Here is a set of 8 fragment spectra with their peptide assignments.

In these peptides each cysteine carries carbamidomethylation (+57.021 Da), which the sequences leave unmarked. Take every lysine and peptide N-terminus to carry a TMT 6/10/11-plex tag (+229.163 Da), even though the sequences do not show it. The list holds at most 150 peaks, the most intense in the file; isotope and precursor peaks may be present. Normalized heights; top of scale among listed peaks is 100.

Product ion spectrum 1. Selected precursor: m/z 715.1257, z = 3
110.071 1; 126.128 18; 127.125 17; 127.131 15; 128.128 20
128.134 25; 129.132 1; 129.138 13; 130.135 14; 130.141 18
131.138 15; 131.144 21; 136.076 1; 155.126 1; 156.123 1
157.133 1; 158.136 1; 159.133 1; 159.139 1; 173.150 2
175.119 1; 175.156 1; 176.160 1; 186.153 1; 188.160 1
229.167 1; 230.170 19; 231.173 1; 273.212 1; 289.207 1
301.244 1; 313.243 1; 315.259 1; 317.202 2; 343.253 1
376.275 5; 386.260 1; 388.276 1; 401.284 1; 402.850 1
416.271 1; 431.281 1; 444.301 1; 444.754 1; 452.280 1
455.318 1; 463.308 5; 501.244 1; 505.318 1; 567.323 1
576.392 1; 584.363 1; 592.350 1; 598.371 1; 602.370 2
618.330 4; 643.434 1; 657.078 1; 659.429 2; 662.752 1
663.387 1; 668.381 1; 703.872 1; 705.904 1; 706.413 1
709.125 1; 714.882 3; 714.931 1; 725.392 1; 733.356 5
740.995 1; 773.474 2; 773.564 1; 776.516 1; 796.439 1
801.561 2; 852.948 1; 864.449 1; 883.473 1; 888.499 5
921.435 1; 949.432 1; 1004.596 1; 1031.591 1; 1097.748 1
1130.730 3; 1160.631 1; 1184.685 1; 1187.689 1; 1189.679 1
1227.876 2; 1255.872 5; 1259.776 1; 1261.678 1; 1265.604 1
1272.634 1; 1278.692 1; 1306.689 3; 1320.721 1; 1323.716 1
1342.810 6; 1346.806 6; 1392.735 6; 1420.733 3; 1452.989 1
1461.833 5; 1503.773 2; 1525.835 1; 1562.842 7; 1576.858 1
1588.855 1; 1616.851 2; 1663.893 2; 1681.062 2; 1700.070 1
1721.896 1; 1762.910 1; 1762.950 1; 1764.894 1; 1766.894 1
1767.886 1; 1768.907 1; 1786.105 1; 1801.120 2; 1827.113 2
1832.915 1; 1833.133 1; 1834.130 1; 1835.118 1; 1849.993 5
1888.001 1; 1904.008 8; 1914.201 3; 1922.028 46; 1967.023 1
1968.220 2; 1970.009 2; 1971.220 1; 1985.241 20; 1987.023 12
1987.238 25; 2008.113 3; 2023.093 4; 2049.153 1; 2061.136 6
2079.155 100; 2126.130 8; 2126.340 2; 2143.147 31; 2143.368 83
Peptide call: LTKPKPQAESK
Probability correct: 90%
Calculated monoisotopic mass: 2142.3548 Da
Bonds covered: 8 of 10
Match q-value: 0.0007
Protein match: Pleiotrophin (PTN, P21246)
Residues the ladder does not order: P4-K5, P6-Q7
Matched peaks:
126.128,tag reporter
127.125,tag reporter
127.131,tag reporter
128.128,tag reporter
128.134,tag reporter
129.132,tag reporter
129.138,tag reporter
130.135,tag reporter
130.141,tag reporter
131.138,tag reporter
131.144,tag reporter
230.170,tag ion
231.173,tag ion 13C
315.259,a1
343.253,b1
376.275,y1
401.284,b3^2
444.301,b2
444.754,y6^2
463.308,y2
592.350,y3
663.387,y4
709.125,precursor-18^3
740.995,b7^2
773.564,a3
776.516,b8^2
801.561,b3
888.499,y6
1227.876,a5
1255.872,b5
1342.810,y8
1681.062,b9
1700.070,y9
1801.120,y10
2143.368,precursor

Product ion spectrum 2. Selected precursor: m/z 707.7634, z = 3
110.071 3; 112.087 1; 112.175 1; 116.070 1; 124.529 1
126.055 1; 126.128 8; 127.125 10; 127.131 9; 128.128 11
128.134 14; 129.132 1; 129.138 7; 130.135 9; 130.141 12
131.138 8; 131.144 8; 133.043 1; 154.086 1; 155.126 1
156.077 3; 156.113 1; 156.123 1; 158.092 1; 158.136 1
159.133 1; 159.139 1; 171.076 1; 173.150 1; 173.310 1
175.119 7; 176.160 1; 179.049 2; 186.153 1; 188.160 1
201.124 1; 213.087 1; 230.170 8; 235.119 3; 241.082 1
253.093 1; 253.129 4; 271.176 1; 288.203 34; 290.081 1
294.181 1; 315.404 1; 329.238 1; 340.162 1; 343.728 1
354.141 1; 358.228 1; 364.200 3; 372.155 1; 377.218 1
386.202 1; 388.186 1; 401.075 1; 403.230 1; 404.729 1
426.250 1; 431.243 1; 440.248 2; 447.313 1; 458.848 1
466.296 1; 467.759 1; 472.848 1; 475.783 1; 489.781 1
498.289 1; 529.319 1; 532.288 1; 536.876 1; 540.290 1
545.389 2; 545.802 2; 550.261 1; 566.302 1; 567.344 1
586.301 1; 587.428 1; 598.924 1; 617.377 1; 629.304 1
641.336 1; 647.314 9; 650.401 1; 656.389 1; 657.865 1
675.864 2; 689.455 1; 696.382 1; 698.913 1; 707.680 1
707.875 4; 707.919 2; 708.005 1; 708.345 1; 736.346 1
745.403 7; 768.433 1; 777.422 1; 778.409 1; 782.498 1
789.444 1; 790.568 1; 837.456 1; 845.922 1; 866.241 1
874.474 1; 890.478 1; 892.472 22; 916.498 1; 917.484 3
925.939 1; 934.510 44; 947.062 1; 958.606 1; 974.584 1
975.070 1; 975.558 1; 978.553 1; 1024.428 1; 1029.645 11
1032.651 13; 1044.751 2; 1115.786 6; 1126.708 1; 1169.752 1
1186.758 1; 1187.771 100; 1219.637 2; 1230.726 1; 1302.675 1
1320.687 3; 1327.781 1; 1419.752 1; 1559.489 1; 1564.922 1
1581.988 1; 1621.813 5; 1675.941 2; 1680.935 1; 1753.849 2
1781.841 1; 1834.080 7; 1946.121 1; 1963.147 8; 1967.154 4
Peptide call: KKQDPPVTHDLR
Probability correct: 90%
Calculated monoisotopic mass: 2120.2675 Da
Bonds covered: 10 of 11
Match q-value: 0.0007
Protein match: DnaJ homolog subfamily B member 1 (DNAJB1, P25685)
Residues the ladder does not order: P6-V7
Matched peaks:
110.071,immonium H
112.087,immonium R-17
126.128,tag reporter
127.125,tag reporter
127.131,tag reporter
128.128,tag reporter
128.134,tag reporter
129.132,tag reporter
129.138,tag reporter
130.135,tag reporter
130.141,tag reporter
131.138,tag reporter
131.144,tag reporter
158.092,y1-17
175.119,y1
201.124,VT internal
213.087,DP internal
230.170,tag ion
253.093,HD internal
271.176,y2-17
288.203,y2
294.181,PPV internal
354.141,THD internal
386.202,y3-17
403.230,y3
467.759,y8^2
472.848,b2^2
532.288,PPVTH internal
536.876,b3^2
540.290,y4
550.261,PVTHD internal
587.428,b1
641.336,y5
647.314,PPVTHD internal
782.498,b8-18^2
837.456,y7
916.498,y8-18
917.484,y8-17
934.510,y8
1044.751,a3
1169.752,b4-18
1187.771,b4
1581.988,b8
1834.080,b10

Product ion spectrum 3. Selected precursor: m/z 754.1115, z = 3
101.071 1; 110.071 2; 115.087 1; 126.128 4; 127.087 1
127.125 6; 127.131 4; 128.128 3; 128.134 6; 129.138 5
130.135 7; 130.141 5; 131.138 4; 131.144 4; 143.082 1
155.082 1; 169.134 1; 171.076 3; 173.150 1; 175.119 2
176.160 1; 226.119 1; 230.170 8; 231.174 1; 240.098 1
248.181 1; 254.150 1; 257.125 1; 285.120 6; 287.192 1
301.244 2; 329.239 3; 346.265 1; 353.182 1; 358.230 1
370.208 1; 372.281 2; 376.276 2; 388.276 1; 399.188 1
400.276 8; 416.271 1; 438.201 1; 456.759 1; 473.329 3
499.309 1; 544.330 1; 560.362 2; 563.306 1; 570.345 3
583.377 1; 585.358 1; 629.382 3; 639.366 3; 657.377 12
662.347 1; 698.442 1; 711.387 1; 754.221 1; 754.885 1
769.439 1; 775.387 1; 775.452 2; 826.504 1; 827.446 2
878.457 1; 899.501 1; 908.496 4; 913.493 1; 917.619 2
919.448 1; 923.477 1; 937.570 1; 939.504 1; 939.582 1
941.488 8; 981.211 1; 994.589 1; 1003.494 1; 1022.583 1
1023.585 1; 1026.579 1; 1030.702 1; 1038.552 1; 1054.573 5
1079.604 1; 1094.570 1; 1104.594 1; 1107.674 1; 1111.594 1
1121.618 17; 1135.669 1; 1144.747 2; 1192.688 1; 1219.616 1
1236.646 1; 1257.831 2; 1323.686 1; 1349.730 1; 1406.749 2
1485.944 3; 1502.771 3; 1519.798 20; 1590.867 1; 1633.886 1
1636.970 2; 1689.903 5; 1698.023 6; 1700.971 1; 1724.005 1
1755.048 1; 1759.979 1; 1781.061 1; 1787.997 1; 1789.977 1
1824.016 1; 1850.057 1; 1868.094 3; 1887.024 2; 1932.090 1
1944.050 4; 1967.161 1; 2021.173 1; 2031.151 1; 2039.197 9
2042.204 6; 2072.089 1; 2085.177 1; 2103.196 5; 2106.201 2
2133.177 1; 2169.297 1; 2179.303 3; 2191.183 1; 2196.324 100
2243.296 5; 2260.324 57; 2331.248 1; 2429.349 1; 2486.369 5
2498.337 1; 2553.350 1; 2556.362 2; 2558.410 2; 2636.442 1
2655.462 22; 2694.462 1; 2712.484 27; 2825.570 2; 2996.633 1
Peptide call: VSM[Oxidation]PDVELNLKSPK
Probability correct: 90%
Calculated monoisotopic mass: 2259.3117 Da
Bonds covered: 11 of 13
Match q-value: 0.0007
Protein match: Neuroblast differentiation-associated protein AHNAK (AHNAK, Q09666)
Residues the ladder does not order: P4-D5, V6-E7
Matched peaks:
126.128,tag reporter
127.125,tag reporter
127.131,tag reporter
128.128,tag reporter
128.134,tag reporter
129.138,tag reporter
130.135,tag reporter
130.141,tag reporter
131.138,tag reporter
131.144,tag reporter
230.170,tag ion
231.174,tag ion 13C
301.244,a1
329.239,b1
376.276,y1
388.276,a2
416.271,b2
473.329,y2
499.309,b3-64
560.362,y3
563.306,b3
711.387,b5-64
775.387,b5
917.619,y4
939.504,b7-64
1003.494,b7
1030.702,y5
1144.747,y6
1257.831,y7
1485.944,y9
1636.970,b11-64
1698.023,y11
1700.971,b11
1724.005,b12-64
1781.061,y12-64
1787.997,b12
1868.094,y13-64
1932.090,y13
2260.324,precursor

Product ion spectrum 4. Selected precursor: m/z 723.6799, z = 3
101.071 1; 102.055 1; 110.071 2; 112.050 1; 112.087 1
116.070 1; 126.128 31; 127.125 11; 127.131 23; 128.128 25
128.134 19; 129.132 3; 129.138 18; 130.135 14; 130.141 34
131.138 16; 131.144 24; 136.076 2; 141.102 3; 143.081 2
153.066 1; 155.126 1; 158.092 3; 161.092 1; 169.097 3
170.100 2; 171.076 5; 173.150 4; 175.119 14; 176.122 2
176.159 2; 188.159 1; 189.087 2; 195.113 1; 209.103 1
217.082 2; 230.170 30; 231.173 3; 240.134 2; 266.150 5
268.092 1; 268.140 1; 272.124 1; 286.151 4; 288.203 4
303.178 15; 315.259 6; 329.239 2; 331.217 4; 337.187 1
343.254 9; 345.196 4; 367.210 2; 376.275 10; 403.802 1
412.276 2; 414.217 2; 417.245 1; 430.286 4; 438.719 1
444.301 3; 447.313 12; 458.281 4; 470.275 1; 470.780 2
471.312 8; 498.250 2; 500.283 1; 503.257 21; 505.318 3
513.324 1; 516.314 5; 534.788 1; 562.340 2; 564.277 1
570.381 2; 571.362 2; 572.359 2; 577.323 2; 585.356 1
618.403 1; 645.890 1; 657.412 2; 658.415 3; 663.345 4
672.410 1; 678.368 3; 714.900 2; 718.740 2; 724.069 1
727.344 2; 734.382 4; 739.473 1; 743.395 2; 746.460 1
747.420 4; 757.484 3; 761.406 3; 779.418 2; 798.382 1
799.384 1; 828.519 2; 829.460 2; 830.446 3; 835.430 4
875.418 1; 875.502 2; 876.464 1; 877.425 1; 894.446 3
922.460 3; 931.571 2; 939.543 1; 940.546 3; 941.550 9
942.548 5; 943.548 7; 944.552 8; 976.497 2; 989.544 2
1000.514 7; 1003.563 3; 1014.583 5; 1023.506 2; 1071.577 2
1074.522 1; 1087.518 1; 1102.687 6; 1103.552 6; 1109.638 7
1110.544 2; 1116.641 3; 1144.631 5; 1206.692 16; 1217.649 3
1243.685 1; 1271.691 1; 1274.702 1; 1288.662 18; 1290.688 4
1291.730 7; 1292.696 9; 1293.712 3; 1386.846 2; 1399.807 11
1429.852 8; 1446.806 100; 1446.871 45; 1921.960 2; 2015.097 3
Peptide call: VTM[Oxidation]TTDTSTSTAYM[Oxidation]ELR
Probability correct: 90%
Calculated monoisotopic mass: 2168.0180 Da
Bonds covered: 13 of 16
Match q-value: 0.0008
Protein match: Immunoglobulin heavy variable 1-18 (IGHV1-18, A0A0C4DH31)
Residues the ladder does not order: T7-S8, T9-T11
Matched peaks:
102.055,immonium E
112.087,immonium R-17
126.128,tag reporter
127.125,tag reporter
127.131,tag reporter
128.128,tag reporter
128.134,tag reporter
129.132,tag reporter
129.138,tag reporter
130.135,tag reporter
130.141,tag reporter
131.138,tag reporter
131.144,tag reporter
136.076,immonium Y
158.092,y1-17
175.119,y1
176.122,y1 13C
230.170,tag ion
231.173,tag ion 13C
288.203,y2
329.239,b1
412.276,b2-18
417.245,y3
430.286,b2
500.283,y4-64
513.324,b3-64
564.277,y4
577.323,b3
663.345,y5-64
678.368,b4
727.344,y5
734.382,y6-64
761.406,b5-18
779.418,b5
798.382,y6
799.384,y6 13C
830.446,b6-64
835.430,y7-64
894.446,b6
922.460,y8-64
1023.506,y9-64
1087.518,y9
1110.544,y10-64

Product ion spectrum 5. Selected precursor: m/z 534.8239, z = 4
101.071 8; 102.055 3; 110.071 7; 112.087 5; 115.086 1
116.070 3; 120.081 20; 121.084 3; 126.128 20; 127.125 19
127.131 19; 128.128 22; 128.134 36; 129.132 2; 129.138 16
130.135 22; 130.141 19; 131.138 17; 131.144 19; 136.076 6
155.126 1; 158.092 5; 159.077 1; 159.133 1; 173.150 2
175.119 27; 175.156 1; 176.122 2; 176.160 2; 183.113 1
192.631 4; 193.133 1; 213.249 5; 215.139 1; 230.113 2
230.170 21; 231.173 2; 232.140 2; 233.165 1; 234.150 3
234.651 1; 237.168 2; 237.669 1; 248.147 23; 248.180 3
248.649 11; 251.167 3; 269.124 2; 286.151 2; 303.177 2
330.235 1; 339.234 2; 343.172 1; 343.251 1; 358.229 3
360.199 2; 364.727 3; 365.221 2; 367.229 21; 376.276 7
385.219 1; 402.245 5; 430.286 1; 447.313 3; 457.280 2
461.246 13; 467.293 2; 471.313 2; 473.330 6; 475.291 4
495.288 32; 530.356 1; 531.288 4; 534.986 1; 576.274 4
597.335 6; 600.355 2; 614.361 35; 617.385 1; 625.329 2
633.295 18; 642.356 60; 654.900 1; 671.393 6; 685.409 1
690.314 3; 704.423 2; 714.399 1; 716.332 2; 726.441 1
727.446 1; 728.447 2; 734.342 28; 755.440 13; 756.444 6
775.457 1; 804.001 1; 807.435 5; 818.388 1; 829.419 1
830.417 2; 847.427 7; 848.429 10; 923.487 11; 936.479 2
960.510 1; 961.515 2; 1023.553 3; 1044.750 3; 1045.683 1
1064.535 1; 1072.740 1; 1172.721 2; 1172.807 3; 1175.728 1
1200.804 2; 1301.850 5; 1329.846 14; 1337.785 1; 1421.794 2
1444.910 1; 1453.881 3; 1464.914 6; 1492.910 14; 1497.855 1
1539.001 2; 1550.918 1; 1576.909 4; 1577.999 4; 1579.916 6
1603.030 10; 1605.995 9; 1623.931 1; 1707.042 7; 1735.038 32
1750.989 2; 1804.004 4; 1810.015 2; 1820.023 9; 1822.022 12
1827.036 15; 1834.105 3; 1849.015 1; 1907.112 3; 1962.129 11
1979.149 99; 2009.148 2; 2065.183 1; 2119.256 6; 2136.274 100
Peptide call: QKKQEYLEVQR
Probability correct: 99%
Calculated monoisotopic mass: 2135.2671 Da
Bonds covered: 10 of 10
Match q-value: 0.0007
Protein match: Hepatocyte growth factor-regulated tyrosine kinase substrate (HGS, O14964)
Residues the ladder does not order: none
Matched peaks:
101.071,immonium Q
102.055,immonium E
112.087,immonium R-17
126.128,tag reporter
127.125,tag reporter
127.131,tag reporter
128.128,tag reporter
128.134,tag reporter
129.132,tag reporter
129.138,tag reporter
130.135,tag reporter
130.141,tag reporter
131.138,tag reporter
131.144,tag reporter
136.076,immonium Y
158.092,y1-17
175.119,y1
176.122,y1 13C
230.170,tag ion
231.173,tag ion 13C
286.151,y2-17
303.177,y2
330.235,a1
358.229,b1
385.219,y3-17
402.245,y3
531.288,y4
807.435,y6
936.479,y7
1044.750,a3
1064.535,y8
1072.740,b3
1172.807,a4
1200.804,b4
1301.850,a5
1329.846,b5
1421.794,y9
1464.914,a6
1492.910,b6
1577.999,a7
1605.995,b7
1707.042,a8
1735.038,b8
1834.105,b9
2136.274,precursor

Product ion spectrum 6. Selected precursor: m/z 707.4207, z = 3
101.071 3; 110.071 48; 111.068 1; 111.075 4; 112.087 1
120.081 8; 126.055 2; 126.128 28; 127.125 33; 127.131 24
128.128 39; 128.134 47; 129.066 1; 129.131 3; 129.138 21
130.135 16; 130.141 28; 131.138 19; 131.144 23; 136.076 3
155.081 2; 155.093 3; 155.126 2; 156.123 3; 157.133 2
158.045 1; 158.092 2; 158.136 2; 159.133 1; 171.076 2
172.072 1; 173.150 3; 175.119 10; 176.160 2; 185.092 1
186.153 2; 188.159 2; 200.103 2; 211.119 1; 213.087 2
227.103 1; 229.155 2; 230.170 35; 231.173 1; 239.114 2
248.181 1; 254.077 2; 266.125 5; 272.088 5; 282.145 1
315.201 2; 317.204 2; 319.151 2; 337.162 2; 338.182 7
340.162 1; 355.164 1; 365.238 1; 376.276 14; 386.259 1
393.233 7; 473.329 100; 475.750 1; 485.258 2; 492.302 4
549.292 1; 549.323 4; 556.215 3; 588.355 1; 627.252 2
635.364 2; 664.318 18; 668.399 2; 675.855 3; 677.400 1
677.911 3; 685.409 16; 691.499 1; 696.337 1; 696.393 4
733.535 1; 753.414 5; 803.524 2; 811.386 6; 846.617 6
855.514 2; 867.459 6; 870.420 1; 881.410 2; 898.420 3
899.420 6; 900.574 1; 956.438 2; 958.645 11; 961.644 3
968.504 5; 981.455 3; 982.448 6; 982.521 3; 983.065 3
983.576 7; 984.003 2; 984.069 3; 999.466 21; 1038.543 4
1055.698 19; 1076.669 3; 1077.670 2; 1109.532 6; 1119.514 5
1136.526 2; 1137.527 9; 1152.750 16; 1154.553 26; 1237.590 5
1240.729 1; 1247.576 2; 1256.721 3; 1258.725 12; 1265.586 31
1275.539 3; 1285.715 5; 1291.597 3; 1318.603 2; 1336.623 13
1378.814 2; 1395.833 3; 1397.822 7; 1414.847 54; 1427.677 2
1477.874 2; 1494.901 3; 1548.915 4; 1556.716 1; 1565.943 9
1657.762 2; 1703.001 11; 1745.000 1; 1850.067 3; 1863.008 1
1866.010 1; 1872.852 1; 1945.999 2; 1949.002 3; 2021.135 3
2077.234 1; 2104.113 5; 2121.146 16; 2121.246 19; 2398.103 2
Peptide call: YVGFGNTPPPQKK
Probability correct: 90%
Calculated monoisotopic mass: 2119.2398 Da
Bonds covered: 11 of 12
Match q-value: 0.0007
Protein match: ADP-ribosylation factor GTPase-activating protein 1 (ARFGAP1, Q8N6T3)
Residues the ladder does not order: P10-Q11
Matched peaks:
101.071,immonium Q
120.081,immonium F
126.128,tag reporter
127.125,tag reporter
127.131,tag reporter
128.128,tag reporter
128.134,tag reporter
129.131,tag reporter
129.138,tag reporter
130.135,tag reporter
130.141,tag reporter
131.138,tag reporter
131.144,tag reporter
136.076,immonium Y
230.170,tag ion
231.173,tag ion 13C
365.238,a1
376.276,y1
393.233,b1
492.302,b2
549.323,b3
668.399,a4
696.393,b4
733.535,y2
753.414,b5
855.514,y12-18^2
867.459,b6
958.645,y4
968.504,b7
1055.698,y5
1152.750,y6

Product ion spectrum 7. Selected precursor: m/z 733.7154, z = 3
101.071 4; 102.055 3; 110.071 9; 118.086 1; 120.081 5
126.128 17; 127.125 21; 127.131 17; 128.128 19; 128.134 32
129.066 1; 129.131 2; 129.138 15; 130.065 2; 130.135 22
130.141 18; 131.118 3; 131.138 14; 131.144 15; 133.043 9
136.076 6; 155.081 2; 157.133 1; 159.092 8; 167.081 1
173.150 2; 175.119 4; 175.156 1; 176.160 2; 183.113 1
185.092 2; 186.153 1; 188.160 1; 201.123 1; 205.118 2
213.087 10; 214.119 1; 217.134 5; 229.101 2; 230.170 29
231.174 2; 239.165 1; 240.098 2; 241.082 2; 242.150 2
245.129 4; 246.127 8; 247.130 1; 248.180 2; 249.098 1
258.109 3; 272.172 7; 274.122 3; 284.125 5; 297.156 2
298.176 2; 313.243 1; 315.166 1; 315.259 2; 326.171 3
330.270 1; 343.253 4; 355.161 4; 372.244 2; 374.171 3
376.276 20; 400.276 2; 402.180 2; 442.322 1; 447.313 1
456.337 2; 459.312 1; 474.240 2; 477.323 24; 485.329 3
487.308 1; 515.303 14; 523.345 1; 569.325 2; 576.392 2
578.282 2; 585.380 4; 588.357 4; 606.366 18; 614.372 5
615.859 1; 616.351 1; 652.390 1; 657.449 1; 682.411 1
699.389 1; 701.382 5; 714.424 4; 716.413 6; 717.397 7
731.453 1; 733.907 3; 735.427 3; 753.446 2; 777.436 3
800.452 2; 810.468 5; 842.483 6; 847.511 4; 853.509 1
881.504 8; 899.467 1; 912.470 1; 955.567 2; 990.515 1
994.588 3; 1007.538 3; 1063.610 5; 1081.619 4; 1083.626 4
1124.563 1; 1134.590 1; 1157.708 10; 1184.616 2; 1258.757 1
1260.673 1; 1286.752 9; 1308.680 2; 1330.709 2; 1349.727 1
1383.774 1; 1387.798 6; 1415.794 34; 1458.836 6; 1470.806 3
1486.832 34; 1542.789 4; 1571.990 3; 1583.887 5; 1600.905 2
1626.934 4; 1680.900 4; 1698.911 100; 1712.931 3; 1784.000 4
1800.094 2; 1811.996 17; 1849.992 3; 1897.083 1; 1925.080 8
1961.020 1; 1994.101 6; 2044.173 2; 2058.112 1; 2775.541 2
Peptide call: TTHLAGALSPGEAWPFESV
Probability correct: 90%
Calculated monoisotopic mass: 2198.1211 Da
Bonds covered: 10 of 18
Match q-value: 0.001
Protein match: Coiled-coil domain-containing protein 9 (CCDC9, Q9Y3X0)
Residues the ladder does not order: T1-H3, P10-W14, P15-E17
Matched peaks:
102.055,immonium E
110.071,immonium H
118.086,y1
120.081,immonium F
126.128,tag reporter
127.125,tag reporter
127.131,tag reporter
128.128,tag reporter
128.134,tag reporter
129.131,tag reporter
129.138,tag reporter
130.135,tag reporter
130.141,tag reporter
131.138,tag reporter
131.144,tag reporter
159.092,immonium W
205.118,y2
230.170,tag ion
231.174,tag ion 13C
569.325,b3
578.282,y5
682.411,b4
753.446,b5
810.468,b6
853.509,a7
881.504,b7
994.588,b8
1063.610,b9-18
1081.619,b9

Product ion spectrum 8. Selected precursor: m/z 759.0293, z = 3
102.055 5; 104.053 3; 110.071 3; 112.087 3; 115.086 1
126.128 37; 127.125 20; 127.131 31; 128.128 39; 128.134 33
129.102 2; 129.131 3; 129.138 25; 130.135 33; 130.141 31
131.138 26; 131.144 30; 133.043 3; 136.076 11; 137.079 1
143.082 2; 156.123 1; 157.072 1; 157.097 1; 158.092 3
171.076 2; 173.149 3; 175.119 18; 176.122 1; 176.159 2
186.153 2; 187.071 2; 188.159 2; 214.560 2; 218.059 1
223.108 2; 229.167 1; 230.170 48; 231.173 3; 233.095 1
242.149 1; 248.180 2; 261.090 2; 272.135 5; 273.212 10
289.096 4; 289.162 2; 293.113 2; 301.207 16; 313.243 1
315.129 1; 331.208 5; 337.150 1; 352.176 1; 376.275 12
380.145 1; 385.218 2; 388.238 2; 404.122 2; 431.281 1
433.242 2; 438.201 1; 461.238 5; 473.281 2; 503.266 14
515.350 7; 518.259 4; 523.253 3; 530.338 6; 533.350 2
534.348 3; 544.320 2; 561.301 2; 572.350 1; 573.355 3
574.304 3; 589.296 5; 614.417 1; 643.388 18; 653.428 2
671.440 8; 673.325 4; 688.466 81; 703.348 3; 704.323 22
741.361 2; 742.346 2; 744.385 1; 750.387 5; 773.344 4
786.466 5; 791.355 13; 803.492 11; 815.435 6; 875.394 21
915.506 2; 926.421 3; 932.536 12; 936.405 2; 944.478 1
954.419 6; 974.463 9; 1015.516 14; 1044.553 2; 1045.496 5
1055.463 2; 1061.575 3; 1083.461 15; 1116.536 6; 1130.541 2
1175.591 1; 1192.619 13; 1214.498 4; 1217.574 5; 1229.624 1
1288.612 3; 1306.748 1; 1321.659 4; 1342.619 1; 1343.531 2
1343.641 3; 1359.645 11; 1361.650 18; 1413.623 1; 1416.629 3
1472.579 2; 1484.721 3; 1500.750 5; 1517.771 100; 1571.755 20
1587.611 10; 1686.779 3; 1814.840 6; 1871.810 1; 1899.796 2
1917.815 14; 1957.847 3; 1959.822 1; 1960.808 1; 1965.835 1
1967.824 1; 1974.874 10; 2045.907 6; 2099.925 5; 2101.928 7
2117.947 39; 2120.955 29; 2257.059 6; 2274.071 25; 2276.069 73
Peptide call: ACGADSYEMEEDGVRK
Probability correct: 99%
Calculated monoisotopic mass: 2274.0662 Da
Bonds covered: 13 of 15
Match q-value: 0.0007
Protein match: Epidermal growth factor receptor (EGFR, P00533)
Residues the ladder does not order: G13-R15
Matched peaks:
102.055,immonium E
104.053,immonium M
112.087,immonium R-17
126.128,tag reporter
127.125,tag reporter
127.131,tag reporter
128.128,tag reporter
128.134,tag reporter
129.131,tag reporter
129.138,tag reporter
130.135,tag reporter
130.141,tag reporter
131.138,tag reporter
131.144,tag reporter
133.043,immonium C(cam)
136.076,immonium Y
137.079,immonium Y 13C
230.170,tag ion
231.173,tag ion 13C
273.212,a1
289.096,CGA internal
301.207,b1
376.275,y1
380.145,SYE internal
404.122,CGAD internal
433.242,a2
461.238,b2
515.350,y2-17
518.259,b3
561.301,a4
589.296,b4
614.417,y3-17
671.440,y4-17
688.466,y4
704.323,b5
773.344,b6-18
786.466,y5-17
791.355,b6
803.492,y5
915.506,y6-17
926.421,a7
932.536,y6
936.405,b7-18
954.419,b7
1044.553,y7-17
1055.463,a8
1061.575,y7
1083.461,b8
1175.591,y8-17
1192.619,y8
1214.498,b9
1321.659,y9
1343.531,b10
1472.579,b11
1484.721,y10
1571.755,y11
1587.611,b12
1686.779,y12
1814.840,y14
1871.810,a15
1899.796,b15
1957.847,y15-17
1974.874,y15

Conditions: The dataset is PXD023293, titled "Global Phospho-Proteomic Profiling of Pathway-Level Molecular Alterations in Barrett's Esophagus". The sample derives from Homo sapiens. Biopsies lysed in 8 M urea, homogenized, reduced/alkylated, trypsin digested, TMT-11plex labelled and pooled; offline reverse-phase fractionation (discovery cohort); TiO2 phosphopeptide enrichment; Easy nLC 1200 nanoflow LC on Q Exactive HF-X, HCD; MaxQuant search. Digested with trypsin. MS instrument: Q Exactive HF-X. These are deconvoluted peaks, so an ion of higher charge, the precursor included, can appear at its 1+ m/z.